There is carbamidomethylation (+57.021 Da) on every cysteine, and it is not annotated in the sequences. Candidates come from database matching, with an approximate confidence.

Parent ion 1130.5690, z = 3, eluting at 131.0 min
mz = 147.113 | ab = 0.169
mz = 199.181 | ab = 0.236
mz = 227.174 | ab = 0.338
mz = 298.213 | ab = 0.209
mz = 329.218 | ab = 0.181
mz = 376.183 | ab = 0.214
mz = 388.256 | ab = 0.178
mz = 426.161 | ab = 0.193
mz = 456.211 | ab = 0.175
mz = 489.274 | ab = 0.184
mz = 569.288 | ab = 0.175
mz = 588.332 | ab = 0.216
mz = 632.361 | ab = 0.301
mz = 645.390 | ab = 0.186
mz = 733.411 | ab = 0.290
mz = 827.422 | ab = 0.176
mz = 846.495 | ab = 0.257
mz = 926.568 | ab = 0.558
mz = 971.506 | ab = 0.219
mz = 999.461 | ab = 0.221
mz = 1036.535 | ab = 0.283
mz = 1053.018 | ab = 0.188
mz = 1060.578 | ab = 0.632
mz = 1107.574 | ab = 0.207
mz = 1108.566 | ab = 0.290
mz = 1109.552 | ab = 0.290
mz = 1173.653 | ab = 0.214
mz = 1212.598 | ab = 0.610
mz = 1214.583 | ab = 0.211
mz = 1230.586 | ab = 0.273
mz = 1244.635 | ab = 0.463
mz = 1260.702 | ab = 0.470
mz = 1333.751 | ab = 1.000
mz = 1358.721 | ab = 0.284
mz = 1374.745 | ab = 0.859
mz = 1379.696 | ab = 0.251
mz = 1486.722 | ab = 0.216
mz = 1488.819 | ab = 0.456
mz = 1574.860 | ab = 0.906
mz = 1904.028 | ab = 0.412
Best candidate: ILASETCAIDVLGAEFVQDIHAGEYVVINDK (90%)
Monoisotopic mass: 3388.6861 Da
Error: -0.3 ppm
Matched intensity: 21%
Bonds covered: 9 of 30
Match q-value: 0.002
From protein: Amidophosphoribosyltransferase (purF, P65831)
Protein positions: 201-231
Taxon: Staphylococcus aureus
Neutral mass: 3388.685 Da
Cleavage: one end was not made by the enzyme
Fragment assignments:
- y11+, 1244.635
- b2+, 227.174
- y9+, 1036.535
- y25-NH3++, 1379.696
- a2+, 199.181
- y5+, 588.332
- y3+, 376.183
- b3+, 298.213
- y10+, 1107.574
- y4+, 489.274
- y1+, 147.113

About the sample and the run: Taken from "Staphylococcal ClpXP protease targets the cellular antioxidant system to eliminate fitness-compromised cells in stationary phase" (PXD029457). The sample was obtained from Staphylococcus aureus. The proteins were cleaved with trypsin. Instrument: Orbitrap Fusion Lumos.